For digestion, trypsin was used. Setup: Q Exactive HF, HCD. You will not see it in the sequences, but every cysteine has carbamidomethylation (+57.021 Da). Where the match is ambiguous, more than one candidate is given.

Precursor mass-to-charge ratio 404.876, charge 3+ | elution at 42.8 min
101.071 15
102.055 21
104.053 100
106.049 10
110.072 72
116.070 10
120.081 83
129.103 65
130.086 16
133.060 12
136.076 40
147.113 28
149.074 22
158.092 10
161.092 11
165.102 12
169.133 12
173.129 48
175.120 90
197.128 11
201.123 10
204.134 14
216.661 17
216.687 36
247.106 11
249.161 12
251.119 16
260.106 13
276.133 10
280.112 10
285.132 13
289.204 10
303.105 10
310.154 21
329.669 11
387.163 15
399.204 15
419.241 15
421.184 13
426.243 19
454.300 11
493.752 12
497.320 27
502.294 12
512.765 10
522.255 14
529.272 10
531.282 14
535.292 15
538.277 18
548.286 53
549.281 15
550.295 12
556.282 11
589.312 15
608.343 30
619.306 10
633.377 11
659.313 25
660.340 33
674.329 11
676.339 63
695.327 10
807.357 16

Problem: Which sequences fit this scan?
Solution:
1. TSGGLHAYPGPR (99%)

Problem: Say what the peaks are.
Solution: 175.120: y1, 165.102: y3++, 426.243: y4, 589.312: y5, 660.340: y6, 399.204: y7++, 512.765: y10++, 556.282: y11++, 158.092: y1-NH3, 161.092: a2, 110.072: imm H, 136.076: imm Y